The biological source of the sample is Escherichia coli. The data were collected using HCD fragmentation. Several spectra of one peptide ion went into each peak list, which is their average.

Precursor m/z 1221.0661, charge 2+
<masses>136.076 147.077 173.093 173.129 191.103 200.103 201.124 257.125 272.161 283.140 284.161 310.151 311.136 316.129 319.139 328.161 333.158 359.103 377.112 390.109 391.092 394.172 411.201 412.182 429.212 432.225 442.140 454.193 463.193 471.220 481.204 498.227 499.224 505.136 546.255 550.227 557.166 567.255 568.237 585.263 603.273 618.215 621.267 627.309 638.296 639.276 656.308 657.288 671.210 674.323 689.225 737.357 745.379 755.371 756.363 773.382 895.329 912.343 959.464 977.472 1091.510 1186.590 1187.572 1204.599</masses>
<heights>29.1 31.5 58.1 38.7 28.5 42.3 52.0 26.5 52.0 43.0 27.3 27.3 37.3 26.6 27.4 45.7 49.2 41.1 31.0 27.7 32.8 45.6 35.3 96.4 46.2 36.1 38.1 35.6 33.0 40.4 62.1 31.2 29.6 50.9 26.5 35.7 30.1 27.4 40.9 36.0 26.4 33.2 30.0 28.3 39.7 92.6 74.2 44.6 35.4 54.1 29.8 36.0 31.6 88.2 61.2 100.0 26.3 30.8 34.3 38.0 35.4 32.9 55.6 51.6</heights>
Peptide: QAGATSSAVGFNIQLNDC[+57.0215]DTTVAT [0.90]
Modified residues: carbamidomethylation on C18; Calculated monoisotopic mass: 2440.1176 Da; Explained intensity: 64%; Backbone bonds with an ion: 11 of 23
Marked peaks: 773.38 is b9 | 412.18 is b5-NH3 | 755.37 is b9-H2O | 656.31 is b8-H2O | 756.36 is b9-NH3 | 173.09 is y2-H2O | 1187.57 is b13-NH3 | 674.32 is b8 | 201.12 is TV internal | 272.16 is y3-H2O | 1204.60 is b13 | 505.14 is NDC[+57.0215]D internal | 429.21 is b5 | 328.16 is b4 | 657.29 is b8-NH3 | 200.10 is b2 | 359.10 is C[+57.0215]DT-H2O internal | 471.22 is QLND internal | 173.13 is TV-CO internal | 977.47 is b11 | 311.14 is b4-NH3 | 432.23 is GFNI internal | 585.26 is b7-H2O | 1091.51 is b12 | 411.20 is b5-H2O | 959.46 is b11-H2O | 1186.59 is b13-H2O | 391.09 is DC[+57.0215]D internal | 745.38 is a9 | 498.23 is b6-H2O | 377.11 is C[+57.0215]DT internal | 499.22 is b6-NH3 | 191.10 is y2 | 390.11 is NDC[+57.0215] internal | 319.14 is GFN internal | 310.15 is b4-H2O | 257.13 is b3 | 603.27 is b7